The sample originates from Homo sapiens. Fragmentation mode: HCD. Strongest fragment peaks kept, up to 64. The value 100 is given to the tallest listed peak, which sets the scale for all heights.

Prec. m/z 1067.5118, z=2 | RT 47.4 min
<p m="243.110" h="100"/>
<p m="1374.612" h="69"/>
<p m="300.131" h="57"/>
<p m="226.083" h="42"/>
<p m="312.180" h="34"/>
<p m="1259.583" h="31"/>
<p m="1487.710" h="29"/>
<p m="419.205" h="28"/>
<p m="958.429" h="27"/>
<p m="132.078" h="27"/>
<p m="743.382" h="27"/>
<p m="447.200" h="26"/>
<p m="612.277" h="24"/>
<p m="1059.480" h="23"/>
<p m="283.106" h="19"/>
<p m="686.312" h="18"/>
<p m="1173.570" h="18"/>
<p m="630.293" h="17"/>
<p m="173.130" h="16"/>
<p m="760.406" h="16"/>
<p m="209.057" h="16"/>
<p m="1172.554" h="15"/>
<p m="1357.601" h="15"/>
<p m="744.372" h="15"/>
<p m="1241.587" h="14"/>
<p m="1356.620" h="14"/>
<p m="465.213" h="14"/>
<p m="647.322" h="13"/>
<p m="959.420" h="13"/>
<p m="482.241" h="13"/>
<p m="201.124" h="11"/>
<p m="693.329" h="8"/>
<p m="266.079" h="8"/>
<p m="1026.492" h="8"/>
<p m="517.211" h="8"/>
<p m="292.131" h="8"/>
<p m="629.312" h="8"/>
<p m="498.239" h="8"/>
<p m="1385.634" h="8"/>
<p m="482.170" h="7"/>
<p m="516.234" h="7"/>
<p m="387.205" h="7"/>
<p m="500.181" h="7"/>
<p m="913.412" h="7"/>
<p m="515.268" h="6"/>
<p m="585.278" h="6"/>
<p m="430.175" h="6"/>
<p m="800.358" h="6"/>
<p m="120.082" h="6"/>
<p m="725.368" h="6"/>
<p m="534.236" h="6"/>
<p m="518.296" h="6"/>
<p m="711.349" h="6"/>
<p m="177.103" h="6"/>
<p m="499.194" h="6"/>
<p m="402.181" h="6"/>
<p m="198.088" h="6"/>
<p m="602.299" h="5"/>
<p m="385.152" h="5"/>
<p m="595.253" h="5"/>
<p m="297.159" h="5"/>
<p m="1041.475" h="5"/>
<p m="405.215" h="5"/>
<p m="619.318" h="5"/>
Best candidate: NQGFSLLN(+0.98)SLTGTNHSIGSAD - 99%
Molecular formula: C89H140N26O35
Calculated mass: 2132.9974 Da
Mass error: +5.4 ppm
Intensity explained: 68%
Cleavages seen: 12 of 20
From protein: Alpha- and gamma-adaptin-binding protein p34 (AAGAB, Q6PD74)
Position in protein: 181-201
Taxon: Homo sapiens
Marked peaks:
<p m="243.110" h="100"/> b2
<p m="1374.612" h="69"/> y14
<p m="300.131" h="57"/> b3
<p m="226.083" h="42"/> b2-NH3
<p m="312.180" h="34"/> none
<p m="1259.583" h="31"/> y13
<p m="1487.710" h="29"/> y15
<p m="419.205" h="28"/> a4
<p m="958.429" h="27"/> y10
<p m="132.078" h="27"/> none
<p m="743.382" h="27"/> b7-NH3
<p m="447.200" h="26"/> b4
<p m="612.277" h="24"/> none
<p m="1059.480" h="23"/> y11
<p m="283.106" h="19"/> b3-NH3
<p m="686.312" h="18"/> y7
<p m="1173.570" h="18"/> none
<p m="630.293" h="17"/> y13²⁺
<p m="173.130" h="16"/> SL-CO internal
<p m="760.406" h="16"/> b7
<p m="209.057" h="16"/> none
<p m="1172.554" h="15"/> y12
<p m="1357.601" h="15"/> y14-NH3
<p m="744.372" h="15"/> none
<p m="1241.587" h="14"/> y13-H2O
<p m="1356.620" h="14"/> y14-H2O
<p m="465.213" h="14"/> none
<p m="647.322" h="13"/> b6
<p m="959.420" h="13"/> none
<p m="482.241" h="13"/> none
<p m="201.124" h="11"/> SL internal
<p m="693.329" h="8"/> none
<p m="266.079" h="8"/> none
<p m="1026.492" h="8"/> none
<p m="517.211" h="8"/> b5-NH3
<p m="292.131" h="8"/> GFS internal
<p m="629.312" h="8"/> b6-H2O
<p m="498.239" h="8"/> none
<p m="1385.634" h="8"/> none
<p m="482.170" h="7"/> none
<p m="516.234" h="7"/> none
<p m="387.205" h="7"/> none
<p m="500.181" h="7"/> none
<p m="913.412" h="7"/> none
<p m="515.268" h="6"/> none
<p m="585.278" h="6"/> none
<p m="430.175" h="6"/> b4-NH3
<p m="800.358" h="6"/> y8
<p m="120.082" h="6"/> Imm-F
<p m="725.368" h="6"/> none
<p m="534.236" h="6"/> b5
<p m="518.296" h="6"/> none
<p m="711.349" h="6"/> none
<p m="177.103" h="6"/> none
<p m="499.194" h="6"/> none
<p m="402.181" h="6"/> none
<p m="198.088" h="6"/> none
<p m="602.299" h="5"/> none
<p m="385.152" h="5"/> none
<p m="595.253" h="5"/> none
<p m="297.159" h="5"/> none
<p m="1041.475" h="5"/> y11-H2O
<p m="405.215" h="5"/> GFSL internal
<p m="619.318" h="5"/> none